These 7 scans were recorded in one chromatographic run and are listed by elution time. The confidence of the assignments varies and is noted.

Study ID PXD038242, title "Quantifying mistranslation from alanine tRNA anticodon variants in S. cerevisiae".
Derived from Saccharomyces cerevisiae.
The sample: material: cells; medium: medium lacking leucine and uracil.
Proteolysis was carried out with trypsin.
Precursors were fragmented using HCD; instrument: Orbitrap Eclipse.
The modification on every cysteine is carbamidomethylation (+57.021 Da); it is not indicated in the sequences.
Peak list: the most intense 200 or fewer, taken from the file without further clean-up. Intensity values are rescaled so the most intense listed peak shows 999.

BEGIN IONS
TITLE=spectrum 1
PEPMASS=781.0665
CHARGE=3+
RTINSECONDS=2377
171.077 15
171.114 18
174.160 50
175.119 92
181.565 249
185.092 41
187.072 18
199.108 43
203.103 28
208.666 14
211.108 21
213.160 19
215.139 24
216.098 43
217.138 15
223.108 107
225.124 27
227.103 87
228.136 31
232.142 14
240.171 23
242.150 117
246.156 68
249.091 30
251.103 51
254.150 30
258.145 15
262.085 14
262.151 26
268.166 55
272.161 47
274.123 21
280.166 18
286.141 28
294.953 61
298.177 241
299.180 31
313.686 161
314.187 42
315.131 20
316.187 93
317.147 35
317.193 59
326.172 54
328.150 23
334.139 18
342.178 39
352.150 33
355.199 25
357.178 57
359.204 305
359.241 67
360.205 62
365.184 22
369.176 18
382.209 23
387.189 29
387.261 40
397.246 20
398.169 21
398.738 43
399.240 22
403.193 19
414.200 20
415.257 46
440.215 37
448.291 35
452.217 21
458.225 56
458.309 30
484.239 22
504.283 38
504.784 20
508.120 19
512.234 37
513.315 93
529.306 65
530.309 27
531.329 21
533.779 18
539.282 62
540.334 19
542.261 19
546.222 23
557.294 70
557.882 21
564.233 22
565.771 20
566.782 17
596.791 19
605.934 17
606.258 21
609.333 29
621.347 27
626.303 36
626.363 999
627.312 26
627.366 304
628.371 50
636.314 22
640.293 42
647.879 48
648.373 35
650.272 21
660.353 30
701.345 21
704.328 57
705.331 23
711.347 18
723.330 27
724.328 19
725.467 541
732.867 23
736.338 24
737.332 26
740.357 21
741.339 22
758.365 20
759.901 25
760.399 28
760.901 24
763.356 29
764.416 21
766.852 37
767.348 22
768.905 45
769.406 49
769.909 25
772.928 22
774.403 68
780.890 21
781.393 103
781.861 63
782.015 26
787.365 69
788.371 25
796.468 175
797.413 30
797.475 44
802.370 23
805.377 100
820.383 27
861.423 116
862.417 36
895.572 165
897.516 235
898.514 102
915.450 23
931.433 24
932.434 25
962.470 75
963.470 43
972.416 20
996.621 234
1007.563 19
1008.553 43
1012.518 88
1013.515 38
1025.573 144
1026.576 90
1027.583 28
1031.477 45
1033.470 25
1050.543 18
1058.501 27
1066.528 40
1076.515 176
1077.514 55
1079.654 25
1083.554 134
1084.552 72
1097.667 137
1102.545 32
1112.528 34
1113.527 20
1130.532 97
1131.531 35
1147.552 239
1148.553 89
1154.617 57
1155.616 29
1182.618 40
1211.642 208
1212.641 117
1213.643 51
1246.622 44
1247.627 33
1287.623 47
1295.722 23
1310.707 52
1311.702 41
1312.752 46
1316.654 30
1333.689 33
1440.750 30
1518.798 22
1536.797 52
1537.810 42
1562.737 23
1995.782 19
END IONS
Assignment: AK(ac)DTVM(ox)TPEVGEQTK(ac)PK(ac)PSR (90%)
Bond coverage: 17 of 19
From protein: Ribosome assembly protein 1 (RIA1, P53893)
Taxon: Saccharomyces cerevisiae
Residues whose order the peaks leave open: A1-K2, P8-E9
Interpreted peaks: y1 +R (175.119), y2 +S (262.151), y3 +P (359.204), y4 +K(ac) (529.306), y5 +P (626.363), y5^2 (313.686), y6 +K(ac) (796.468), y6^2 (398.738), y7 +T (897.516), y8 +Q (1025.573), y9 +E (1154.617), y10 +G (1211.642), y11 +V (1310.707), y13 +PE (1536.797), y13^2 (768.905), b2 +AK(ac) (242.150), b3 +D (357.178), b4 +T (458.225), b5 +V (557.294), b6 +M(ox) (704.328), b7 +T (805.377), b7^2 (403.193), b9 +PE (1031.477), b10 +V (1130.532), b10^2 (565.771), y3-NH3 (342.178), y5-NH3 (609.333), y8-H2O (1007.563), y8-NH3 (1008.553), y8-H2O^2 (504.283), y13-H2O (1518.798), y13-H2O^2 (759.901), y13-NH3^2 (760.399), b2-NH3 (225.124), b4-H2O (440.215), b5-H2O (539.282), b7-H2O (787.365), b10-H2O (1112.528), a10 (1102.545), int TP-CO (171.114), int PS (185.092), int GE (187.072), int TP (199.108), int PE (227.103), int K(ac)P-CO (240.171), int M(ox)T (249.091), int TK(ac)-H2O (254.150), int K(ac)D-CO (258.145), int K(ac)P (268.166), int TK(ac) (272.161), int K(ac)D (286.141), int GEQ (315.131), int PEV (326.172), int TPE (328.150), int K(ac)PS (355.199), int K(ac)DT-H2O (369.176), int K(ac)DT (387.189), int VGEQ (414.200), int PEVGE (512.234), int PEVGEQ (640.293), y5^2+i (314.187), y3+i (360.205), y6^2+i (399.240), y8-H2O^2+i (504.784), y4+i (530.309), y5+i (627.366), y5+2i (628.371), b6+i (705.331), y13-NH3^2+i (760.901), y13^2+i (769.406), y13^2+2i (769.909), b7-H2O+i (788.371), y6+i (797.475), y7+i (898.514), y8+i (1026.576), y8+2i (1027.583), b10-H2O+i (1113.527), b10+i (1131.531), y9+i (1155.616), y10+i (1212.641), y10+2i (1213.643), y11+i (1311.702), y13+i (1537.810)

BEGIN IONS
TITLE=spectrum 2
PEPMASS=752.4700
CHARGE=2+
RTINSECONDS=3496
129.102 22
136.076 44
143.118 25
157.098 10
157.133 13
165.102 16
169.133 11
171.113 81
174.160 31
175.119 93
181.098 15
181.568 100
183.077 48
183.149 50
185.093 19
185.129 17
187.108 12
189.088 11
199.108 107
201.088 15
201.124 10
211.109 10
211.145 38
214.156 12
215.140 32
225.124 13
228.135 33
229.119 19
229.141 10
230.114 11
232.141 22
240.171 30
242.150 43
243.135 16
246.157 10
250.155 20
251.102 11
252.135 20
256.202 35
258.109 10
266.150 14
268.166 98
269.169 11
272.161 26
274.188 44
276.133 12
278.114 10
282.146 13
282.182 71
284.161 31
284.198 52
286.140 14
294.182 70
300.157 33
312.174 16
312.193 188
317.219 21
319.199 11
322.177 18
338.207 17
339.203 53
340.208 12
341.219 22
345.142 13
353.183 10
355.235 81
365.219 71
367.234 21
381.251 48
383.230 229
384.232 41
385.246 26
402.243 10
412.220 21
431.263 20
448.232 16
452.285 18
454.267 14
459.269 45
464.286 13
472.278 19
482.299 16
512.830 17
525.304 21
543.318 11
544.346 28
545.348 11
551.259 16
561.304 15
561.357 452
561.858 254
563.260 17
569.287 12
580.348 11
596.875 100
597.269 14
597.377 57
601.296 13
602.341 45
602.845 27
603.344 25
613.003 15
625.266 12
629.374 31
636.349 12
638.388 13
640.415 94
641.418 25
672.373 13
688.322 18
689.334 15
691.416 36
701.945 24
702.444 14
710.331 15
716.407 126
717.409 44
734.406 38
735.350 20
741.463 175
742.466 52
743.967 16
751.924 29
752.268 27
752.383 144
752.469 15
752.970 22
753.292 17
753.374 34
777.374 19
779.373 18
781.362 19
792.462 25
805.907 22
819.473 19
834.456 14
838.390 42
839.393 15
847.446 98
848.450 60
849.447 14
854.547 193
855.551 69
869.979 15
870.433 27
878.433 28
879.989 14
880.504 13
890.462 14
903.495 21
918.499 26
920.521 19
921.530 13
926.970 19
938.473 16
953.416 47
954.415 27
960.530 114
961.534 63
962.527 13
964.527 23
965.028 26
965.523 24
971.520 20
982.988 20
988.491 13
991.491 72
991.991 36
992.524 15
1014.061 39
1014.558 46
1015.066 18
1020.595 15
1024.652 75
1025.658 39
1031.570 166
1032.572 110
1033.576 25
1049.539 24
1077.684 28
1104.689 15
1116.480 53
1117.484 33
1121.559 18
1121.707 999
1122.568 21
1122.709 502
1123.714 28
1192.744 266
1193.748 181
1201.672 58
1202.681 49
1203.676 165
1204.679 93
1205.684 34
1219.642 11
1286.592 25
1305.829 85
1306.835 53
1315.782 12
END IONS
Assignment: TPIAPK(ac)ITPK(ac)VVR (90%)
Bond coverage: 10 of 12
From protein: Signal recognition particle subunit SEC65 (SEC65, P29478)
Taxon: Saccharomyces cerevisiae
Residues whose order the peaks leave open: P9-V11
Interpreted peaks: y1 +R (175.119), y2 +V (274.188), y5 +PK(ac)V (640.415), y6 +T (741.463), y7 +I (854.547), y8 +K(ac) (1024.652), y8^2 (512.830), y9 +P (1121.707), y9^2 (561.357), y10 +A (1192.744), y10^2 (596.875), y11 +I (1305.829), y12^2 +P (701.945), b2 +TP (199.108), b3 +I (312.193), b4 +A (383.230), y9-NH3 (1104.689), b2-H2O (181.098), b3-H2O (294.182), b4-H2O (365.219), a2 (171.113), a3 (284.198), a4 (355.235), prec^2 (752.469), int IA-CO (157.133), int PI-CO (183.149), int IA (185.129), int PI (211.145), int IT (215.140), int PK(ac)-CO (240.171), int PK(ac) (268.166), int PIA (282.182), int APK(ac) (339.203), int PK(ac)V (367.234), int PK(ac)I (381.251), int K(ac)IT (385.246), int IAPK(ac) (452.285), int PK(ac)IT (482.299), imm. K(ac) (143.118), int PK(ac)+i (269.169), int APK(ac)+i (340.208), b4+i (384.232), y9^2+i (561.858), y10^2+i (597.377), y5+i (641.418), y12^2+i (702.444), y6+i (742.466), prec^2+i (752.970), y7+i (855.551), y8+i (1025.658), y9+i (1122.709), y9+2i (1123.714), y10+i (1193.748), y11+i (1306.835)

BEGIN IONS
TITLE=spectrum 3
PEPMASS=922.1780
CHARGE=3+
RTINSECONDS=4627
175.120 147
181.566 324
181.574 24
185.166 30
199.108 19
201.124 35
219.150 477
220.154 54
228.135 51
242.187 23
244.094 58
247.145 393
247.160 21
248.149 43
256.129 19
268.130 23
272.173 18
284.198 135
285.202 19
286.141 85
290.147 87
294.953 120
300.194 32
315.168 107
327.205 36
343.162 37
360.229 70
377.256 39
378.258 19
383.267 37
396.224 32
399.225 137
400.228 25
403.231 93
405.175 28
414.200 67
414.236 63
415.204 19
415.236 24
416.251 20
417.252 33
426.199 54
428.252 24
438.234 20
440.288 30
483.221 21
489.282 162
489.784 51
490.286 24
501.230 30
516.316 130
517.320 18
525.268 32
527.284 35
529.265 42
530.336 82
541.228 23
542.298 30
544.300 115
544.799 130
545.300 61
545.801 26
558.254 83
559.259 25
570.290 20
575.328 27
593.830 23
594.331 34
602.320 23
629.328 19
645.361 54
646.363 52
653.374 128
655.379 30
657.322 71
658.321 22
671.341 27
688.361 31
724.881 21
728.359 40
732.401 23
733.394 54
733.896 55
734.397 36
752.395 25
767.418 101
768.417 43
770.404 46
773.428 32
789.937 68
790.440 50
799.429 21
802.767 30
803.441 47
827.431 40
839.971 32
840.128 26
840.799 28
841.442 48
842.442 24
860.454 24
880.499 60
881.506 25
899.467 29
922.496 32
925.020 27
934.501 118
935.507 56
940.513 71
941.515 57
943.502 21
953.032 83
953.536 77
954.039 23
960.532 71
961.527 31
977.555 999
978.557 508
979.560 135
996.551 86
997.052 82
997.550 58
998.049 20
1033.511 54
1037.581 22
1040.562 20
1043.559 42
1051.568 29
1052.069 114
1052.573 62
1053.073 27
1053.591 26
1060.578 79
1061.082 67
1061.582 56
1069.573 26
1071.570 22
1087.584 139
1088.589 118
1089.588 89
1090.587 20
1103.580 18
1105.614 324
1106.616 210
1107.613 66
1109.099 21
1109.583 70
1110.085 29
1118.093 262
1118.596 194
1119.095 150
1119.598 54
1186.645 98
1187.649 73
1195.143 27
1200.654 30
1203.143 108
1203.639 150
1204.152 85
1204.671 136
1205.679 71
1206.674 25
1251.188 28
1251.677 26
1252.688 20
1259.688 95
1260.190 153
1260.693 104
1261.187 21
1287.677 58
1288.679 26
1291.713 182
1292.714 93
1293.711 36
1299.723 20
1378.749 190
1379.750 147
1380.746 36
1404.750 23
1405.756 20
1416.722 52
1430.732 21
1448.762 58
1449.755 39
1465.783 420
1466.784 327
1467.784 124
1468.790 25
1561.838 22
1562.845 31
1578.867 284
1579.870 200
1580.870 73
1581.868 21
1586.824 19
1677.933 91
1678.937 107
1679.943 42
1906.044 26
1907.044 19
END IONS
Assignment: FVLK(ac)DQSGK(ac)VISSSVQPLNHLIDR (90%)
Bond coverage: 20 of 23
From protein: Tricalbin-2 (TCB2, P48231)
Taxon: Saccharomyces cerevisiae
Residues whose order the peaks leave open: F1-V2, G8-K9, S14-V15
Interpreted peaks: y1 +R (175.120), y2 +D (290.147), y3 +I (403.231), y4 +L (516.316), y5 +H (653.374), y6 +N (767.418), y7 +L (880.499), y8 +P (977.555), y8^2 (489.282), y9 +Q (1105.614), y11 +SV (1291.713), y12 +S (1378.749), y13 +S (1465.783), y13^2 (733.394), y14 +I (1578.867), y14^2 (789.937), y15 +V (1677.933), y17^2 +GK(ac) (953.032), y18^2 +S (996.551), y19^2 +Q (1060.578), y20^2 +D (1118.093), y21^2 +K(ac) (1203.143), y22^2 +L (1259.688), y22^3 (840.128), b2 +FV (247.145), b3 +L (360.229), b4 +K(ac) (530.336), b5 +D (645.361), b6 +Q (773.428), b7 +S (860.454), b9 +GK(ac) (1087.584), b10 +V (1186.645), b10^2 (593.830), b11 +I (1299.723), y8-NH3 (960.532), y9-NH3^2 (544.799), y10-NH3^2 (594.331), y13-NH3 (1448.762), y13-NH3^2 (724.881), y14-NH3 (1561.838), y19-H2O^2 (1051.568), y19-NH3^2 (1052.069), y20-NH3^2 (1109.583), b8-H2O (899.467), b9-H2O (1069.573), b17-NH3^2 (934.501), a2 (219.150), int IS (201.124), int GK(ac) (228.135), int DQ (244.094), int LK(ac) (284.198), int K(ac)D (286.141), int VIS (300.194), int SGK(ac) (315.168), int GK(ac)V (327.205), int VLK(ac) (383.267), int LK(ac)D (399.225), int K(ac)DQ (414.200), int SGK(ac)V (414.236), int GK(ac)VI (440.288), int K(ac)DQS (501.230), int LK(ac)DQ (527.284), int PLNHL (575.328), a2+i (220.154), b2+i (248.149), int LK(ac)+i (285.202), int LK(ac)D+i (400.228), int K(ac)DQ+i (415.204), int SGK(ac)V+i (415.236), y8^2+i (489.784), y8^2+2i (490.286), y4+i (517.320), y9-NH3^2+i (545.300), y9-NH3^2+2i (545.801), y13^2+i (733.896), y13^2+2i (734.397), y6+i (768.417), y14^2+i (790.440), y7+i (881.506), y17^2+i (953.536), y17^2+2i (954.039), y8-NH3+i (961.527), y8+i (978.557), y8+2i (979.560), y18^2+i (997.052), y18^2+2i (997.550), y18^2+3i (998.049), y19-NH3^2+i (1052.573), y19-NH3^2+2i (1053.073), y19^2+i (1061.082), y19^2+2i (1061.582), b9+i (1088.589), b9+2i (1089.588), b9+3i (1090.587), y9+i (1106.616), y9+2i (1107.613), y20-NH3^2+i (1110.085), y20^2+i (1118.596), y20^2+2i (1119.095), y20^2+3i (1119.598), b10+i (1187.649), y21^2+i (1203.639), y22^2+i (1260.190), y22^2+2i (1260.693), y22^2+3i (1261.187), y11+i (1292.714), y11+2i (1293.711), y12+i (1379.750), y12+2i (1380.746), y13-NH3+i (1449.755), y13+i (1466.784), y13+2i (1467.784), y13+3i (1468.790), y14-NH3+i (1562.845), y14+i (1579.870), y14+2i (1580.870), y14+3i (1581.868), y15+i (1678.937), y15+2i (1679.943)

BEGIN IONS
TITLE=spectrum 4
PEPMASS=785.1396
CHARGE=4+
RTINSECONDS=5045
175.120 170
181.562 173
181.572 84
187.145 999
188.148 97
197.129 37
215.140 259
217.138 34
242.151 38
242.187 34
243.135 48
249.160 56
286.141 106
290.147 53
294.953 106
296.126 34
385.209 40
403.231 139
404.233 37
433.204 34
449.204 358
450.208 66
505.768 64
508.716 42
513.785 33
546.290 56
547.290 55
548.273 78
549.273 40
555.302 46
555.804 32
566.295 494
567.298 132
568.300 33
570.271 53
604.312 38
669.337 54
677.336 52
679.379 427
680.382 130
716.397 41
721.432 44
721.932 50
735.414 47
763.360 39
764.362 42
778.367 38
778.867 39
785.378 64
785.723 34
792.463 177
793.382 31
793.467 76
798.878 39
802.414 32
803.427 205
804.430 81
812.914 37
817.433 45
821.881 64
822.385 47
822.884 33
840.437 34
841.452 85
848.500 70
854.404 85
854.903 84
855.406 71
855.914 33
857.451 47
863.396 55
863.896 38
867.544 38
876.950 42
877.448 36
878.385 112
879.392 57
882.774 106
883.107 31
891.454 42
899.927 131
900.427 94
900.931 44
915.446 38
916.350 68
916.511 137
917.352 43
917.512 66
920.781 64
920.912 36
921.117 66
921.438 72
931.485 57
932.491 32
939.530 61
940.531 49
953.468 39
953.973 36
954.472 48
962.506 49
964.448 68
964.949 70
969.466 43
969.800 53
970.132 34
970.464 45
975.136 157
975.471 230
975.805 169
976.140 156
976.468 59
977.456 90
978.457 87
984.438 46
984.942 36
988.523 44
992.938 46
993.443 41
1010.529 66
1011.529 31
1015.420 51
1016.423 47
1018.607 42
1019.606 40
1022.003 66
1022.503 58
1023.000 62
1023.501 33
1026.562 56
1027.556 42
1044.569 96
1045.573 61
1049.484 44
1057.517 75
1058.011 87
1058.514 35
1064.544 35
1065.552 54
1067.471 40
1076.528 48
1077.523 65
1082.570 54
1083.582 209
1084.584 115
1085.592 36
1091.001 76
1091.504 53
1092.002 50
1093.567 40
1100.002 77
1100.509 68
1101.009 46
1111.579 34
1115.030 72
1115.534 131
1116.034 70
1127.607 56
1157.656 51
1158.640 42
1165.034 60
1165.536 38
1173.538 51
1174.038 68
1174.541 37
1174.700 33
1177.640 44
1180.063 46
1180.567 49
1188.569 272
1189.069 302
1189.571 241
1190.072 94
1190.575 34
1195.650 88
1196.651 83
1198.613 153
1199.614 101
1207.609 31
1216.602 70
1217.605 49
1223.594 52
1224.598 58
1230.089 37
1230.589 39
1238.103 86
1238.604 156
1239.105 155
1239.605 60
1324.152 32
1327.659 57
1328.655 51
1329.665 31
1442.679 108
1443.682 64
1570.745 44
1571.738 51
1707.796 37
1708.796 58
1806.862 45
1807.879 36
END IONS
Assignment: TLYDK(carb)VFDAHVVHQDENGSFLLYIDR (35%); else something else (65%)
Interpreted peaks: y1 +R (175.120), y2 +D (290.147), y3 +I (403.231), y4 +Y (566.295), y5 +L (679.379), y6 +L (792.463), y7 +F (939.530), y8 +S (1026.562), y8^2 (513.785), y9 +G (1083.582), y23^3 (920.781), y24^3 +Y (975.136), b2 +TL (215.140), b19^2 (1100.002), b20^2 +F (1173.538), b21^2 +L (1230.089), b2-H2O (197.129), b19-H2O^2 (1091.001), b20-NH3^2 (1165.034), a2 (187.145), a2+i (188.148), y3+i (404.233), y4+i (567.298), y4+2i (568.300), y5+i (680.382), y6+i (793.467), y23^3+i (921.117), y7+i (940.531), y24^3+i (975.471), y24^3+2i (975.805), y24^3+3i (976.140), y8+i (1027.556), y9+i (1084.584), y9+2i (1085.592), b19-H2O^2+i (1091.504), b19-H2O^2+2i (1092.002), b19^2+i (1100.509), b19^2+2i (1101.009), b20-NH3^2+i (1165.536), b20^2+i (1174.038), b20^2+2i (1174.541), b21^2+i (1230.589)

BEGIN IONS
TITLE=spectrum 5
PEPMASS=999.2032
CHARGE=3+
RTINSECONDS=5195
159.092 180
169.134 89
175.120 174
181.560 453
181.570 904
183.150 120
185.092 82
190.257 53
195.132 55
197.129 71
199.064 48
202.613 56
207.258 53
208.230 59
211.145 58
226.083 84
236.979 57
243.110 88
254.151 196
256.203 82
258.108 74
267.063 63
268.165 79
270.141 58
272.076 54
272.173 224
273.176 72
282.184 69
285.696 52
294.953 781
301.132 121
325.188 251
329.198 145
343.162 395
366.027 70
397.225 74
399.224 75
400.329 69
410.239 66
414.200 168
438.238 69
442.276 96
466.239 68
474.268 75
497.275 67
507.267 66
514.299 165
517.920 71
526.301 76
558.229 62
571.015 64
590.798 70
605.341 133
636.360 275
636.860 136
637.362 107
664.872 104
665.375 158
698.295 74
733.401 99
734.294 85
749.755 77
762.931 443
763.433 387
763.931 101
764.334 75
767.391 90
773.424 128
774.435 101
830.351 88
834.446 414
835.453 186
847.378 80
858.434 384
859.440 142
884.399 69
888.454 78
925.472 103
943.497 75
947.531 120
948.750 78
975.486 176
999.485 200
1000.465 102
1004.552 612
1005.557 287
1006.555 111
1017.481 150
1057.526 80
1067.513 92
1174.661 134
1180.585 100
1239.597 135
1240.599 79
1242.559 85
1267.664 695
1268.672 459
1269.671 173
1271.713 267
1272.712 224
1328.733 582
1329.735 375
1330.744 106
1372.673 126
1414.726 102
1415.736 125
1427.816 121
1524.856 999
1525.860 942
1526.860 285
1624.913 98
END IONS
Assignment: WNFGNDLK(ac)QNIVPVGPK(ac)GITQYK(ac)PR (90%)
Bond coverage: 18 of 24
From protein: 5'-3' exoribonuclease 2 (RAT1, Q02792)
Taxon: Saccharomyces cerevisiae
Residues whose order the peaks leave open: W1-N2, F3-D6, Q9-I11
Interpreted peaks: y1 +R (175.120), y2 +P (272.173), y3 +K(ac) (442.276), y4 +Y (605.341), y5 +Q (733.401), y6 +T (834.446), y7 +I (947.531), y7^2 (474.268), y8 +G (1004.552), y9 +K(ac) (1174.661), y10 +P (1271.713), y10^2 (636.360), y11 +G (1328.733), y11^2 (664.872), y12 +V (1427.816), y13 +P (1524.856), y13^2 (762.931), b2 +WN (301.132), b6 (734.294), b7 +L (847.378), b8 +K(ac) (1017.481), b11 +QNI (1372.673), b7-NH3 (830.351), b10-NH3 (1242.559), int PVG (254.151), int GPK(ac) (325.188), int NDL (343.162), int DLK(ac) (399.224), int LK(ac)QN (526.301), imm. W (159.092), y2+i (273.176), y10^2+i (636.860), y10^2+2i (637.362), y11^2+i (665.375), y13^2+i (763.433), y13^2+2i (763.931), y6+i (835.453), y8+i (1005.557), y8+2i (1006.555), y10+i (1272.712), y11+i (1329.735), y11+2i (1330.744), y13+i (1525.860), y13+2i (1526.860)

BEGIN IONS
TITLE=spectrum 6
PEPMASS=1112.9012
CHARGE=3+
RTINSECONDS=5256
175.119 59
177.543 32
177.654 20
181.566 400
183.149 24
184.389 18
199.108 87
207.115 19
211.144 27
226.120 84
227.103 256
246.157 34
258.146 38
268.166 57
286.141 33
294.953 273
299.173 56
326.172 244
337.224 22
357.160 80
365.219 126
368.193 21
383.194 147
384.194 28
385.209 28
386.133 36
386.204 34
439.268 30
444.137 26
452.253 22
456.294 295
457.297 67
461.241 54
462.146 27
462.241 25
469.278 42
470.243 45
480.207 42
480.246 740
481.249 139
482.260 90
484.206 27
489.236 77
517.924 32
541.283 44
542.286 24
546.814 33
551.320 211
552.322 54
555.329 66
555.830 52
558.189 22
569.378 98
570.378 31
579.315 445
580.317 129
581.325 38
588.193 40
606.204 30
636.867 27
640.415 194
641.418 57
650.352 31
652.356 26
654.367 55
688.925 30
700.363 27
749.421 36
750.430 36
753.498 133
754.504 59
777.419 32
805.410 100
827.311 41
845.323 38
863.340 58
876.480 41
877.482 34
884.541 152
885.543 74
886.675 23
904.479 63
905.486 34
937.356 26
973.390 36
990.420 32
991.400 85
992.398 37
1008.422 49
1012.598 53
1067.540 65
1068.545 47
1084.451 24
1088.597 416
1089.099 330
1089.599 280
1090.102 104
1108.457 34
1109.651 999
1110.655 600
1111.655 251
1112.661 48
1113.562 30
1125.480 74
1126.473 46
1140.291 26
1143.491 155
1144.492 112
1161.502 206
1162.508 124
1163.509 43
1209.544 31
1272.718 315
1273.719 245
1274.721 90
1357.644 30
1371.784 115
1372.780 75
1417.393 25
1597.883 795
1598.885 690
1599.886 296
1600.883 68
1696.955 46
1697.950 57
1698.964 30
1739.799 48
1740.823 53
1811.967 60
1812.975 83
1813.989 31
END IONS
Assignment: SDSGDGSSK(ac)QK(ac)PPK(ac)DVPEVYPQMLALPIAR (90%)
Bond coverage: 19 of 29
From protein: Lon protease homolog, mitochondrial (PIM1, P36775)
Taxon: Saccharomyces cerevisiae
Residues whose order the peaks leave open: S1-D5, G6-S7, S8-K9, P12-K14, P17-E18, P27-I28
Interpreted peaks: y1 +R (175.119), y2 +A (246.157), y4 +PI (456.294), y5 +L (569.378), y6 +A (640.415), y7 +L (753.498), y8 +M (884.541), y9 +Q (1012.598), y10 +P (1109.651), y10^2 (555.329), y11 +Y (1272.718), y11^2 (636.867), y12 +V (1371.784), y14 +PE (1597.883), y15 +V (1696.955), y16 +D (1811.967), y19^2 +PPK(ac) (1088.597), b5 (462.146), b7 +GS (606.204), b9 +SK(ac) (863.340), b10 +Q (991.400), b11 +K(ac) (1161.502), b16 (1739.799), y4-NH3 (439.268), y10-NH3^2 (546.814), b5-H2O (444.137), b7-H2O (588.193), b9-H2O (845.323), b10-H2O (973.390), b11-H2O (1143.491), int LP-CO (183.149), int PE-CO (199.108), int LP (211.144), int PQ (226.120), int PE (227.103), int SK(ac) (258.146), int K(ac)P (268.166), int K(ac)D (286.141), int K(ac)Q (299.173), int VPE (326.172), int PQM (357.160), int K(ac)PP (365.219), int SK(ac)Q-H2O (368.193), int PK(ac)D (383.194), int K(ac)DV (385.209), int SK(ac)Q (386.204), int K(ac)QK(ac) (469.278), int PQML (470.243), int PPK(ac)D (480.246), int PK(ac)DV (482.260), int PEVY (489.236), int PQMLA (541.283), int PPK(ac)DV (579.315), int PQMLAL (654.367), int PK(ac)D+i (384.194), y4+i (457.297), int PPK(ac)D+i (481.249), int PQMLA+i (542.286), y10^2+i (555.830), y5+i (570.378), int PPK(ac)DV+i (580.317), int PPK(ac)DV+2i (581.325), y6+i (641.418), y7+i (754.504), y8+i (885.543), b10+i (992.398), y19^2+i (1089.099), y19^2+2i (1089.599), y19^2+3i (1090.102), y10+i (1110.655), y10+2i (1111.655), y10+3i (1112.661), b11-H2O+i (1144.492), b11+i (1162.508), b11+2i (1163.509), y11+i (1273.719), y11+2i (1274.721), y12+i (1372.780), y14+i (1598.885), y14+2i (1599.886), y14+3i (1600.883), y15+i (1697.950), y15+2i (1698.964), y16+i (1812.975), y16+2i (1813.989)

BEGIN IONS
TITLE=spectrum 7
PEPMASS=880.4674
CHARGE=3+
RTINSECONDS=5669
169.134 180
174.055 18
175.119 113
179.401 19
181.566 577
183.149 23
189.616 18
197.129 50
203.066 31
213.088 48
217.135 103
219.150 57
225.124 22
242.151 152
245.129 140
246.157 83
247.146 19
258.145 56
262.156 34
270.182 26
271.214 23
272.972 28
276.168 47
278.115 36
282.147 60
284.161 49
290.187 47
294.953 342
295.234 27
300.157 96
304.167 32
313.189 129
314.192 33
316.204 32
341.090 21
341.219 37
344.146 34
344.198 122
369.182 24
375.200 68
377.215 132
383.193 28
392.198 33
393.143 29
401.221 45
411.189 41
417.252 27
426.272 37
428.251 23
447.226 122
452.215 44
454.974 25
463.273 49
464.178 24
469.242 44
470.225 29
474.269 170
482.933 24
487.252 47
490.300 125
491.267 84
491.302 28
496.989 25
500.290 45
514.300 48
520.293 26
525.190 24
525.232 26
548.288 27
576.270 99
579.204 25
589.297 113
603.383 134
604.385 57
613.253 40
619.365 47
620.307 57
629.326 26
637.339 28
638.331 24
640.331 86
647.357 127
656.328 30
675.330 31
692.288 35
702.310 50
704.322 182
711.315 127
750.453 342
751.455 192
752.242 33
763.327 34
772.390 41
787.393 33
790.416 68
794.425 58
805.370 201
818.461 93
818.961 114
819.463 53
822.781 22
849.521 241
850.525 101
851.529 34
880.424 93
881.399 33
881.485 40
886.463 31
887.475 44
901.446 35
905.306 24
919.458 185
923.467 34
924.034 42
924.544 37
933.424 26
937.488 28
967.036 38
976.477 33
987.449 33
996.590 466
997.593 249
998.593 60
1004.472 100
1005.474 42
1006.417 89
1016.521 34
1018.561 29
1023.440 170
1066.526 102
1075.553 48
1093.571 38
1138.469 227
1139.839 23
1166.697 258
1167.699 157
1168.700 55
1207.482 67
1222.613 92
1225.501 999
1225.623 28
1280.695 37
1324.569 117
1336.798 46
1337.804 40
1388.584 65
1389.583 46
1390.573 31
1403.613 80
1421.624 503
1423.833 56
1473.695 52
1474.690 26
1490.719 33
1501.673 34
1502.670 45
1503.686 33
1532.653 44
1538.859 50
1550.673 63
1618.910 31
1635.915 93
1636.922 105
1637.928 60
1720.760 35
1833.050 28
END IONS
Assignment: IQAIDDYNAPDSK(ac)K(ac)FVFLLTTR (90%)
Bond coverage: 17 of 21
From protein: ISWI chromatin-remodeling complex ATPase ISW1 (ISW1, P38144)
Taxon: Saccharomyces cerevisiae
Residues whose order the peaks leave open: I1-Q2, Y7-A9
Interpreted peaks: y1 +R (175.119), y2 +T (276.168), y3 +T (377.215), y4 +L (490.300), y5 +L (603.383), y6 +F (750.453), y7 +V (849.521), y8 +F (996.590), y9 +K(ac) (1166.697), y10 +K(ac) (1336.798), y11 +S (1423.833), y12 +D (1538.859), y13 +P (1635.915), y13^2 (818.461), b2 +IQ (242.151), b3 +A (313.189), b4 +I (426.272), b6 +DD (656.328), b9 +YNA (1004.472), b13 (1473.695), b18^2 (1075.553), b2-NH3 (225.124), b9-NH3 (987.449), a9 (976.477), int AID (300.157), int IDD (344.146), int DYN (393.143), int K(ac)FV (417.252), int SK(ac)K(ac) (428.251), int DYNA (464.178), int PDSK(ac) (470.225), int PDSK(ac)K(ac) (640.331), b3+i (314.192), y4+i (491.302), y5+i (604.385), y6+i (751.455), y13^2+i (818.961), y13^2+2i (819.463), y7+i (850.525), y7+2i (851.529), y8+i (997.593), y8+2i (998.593), b9+i (1005.474), y9+i (1167.699), y9+2i (1168.700), y10+i (1337.804), b13+i (1474.690), y13+i (1636.922), y13+2i (1637.928)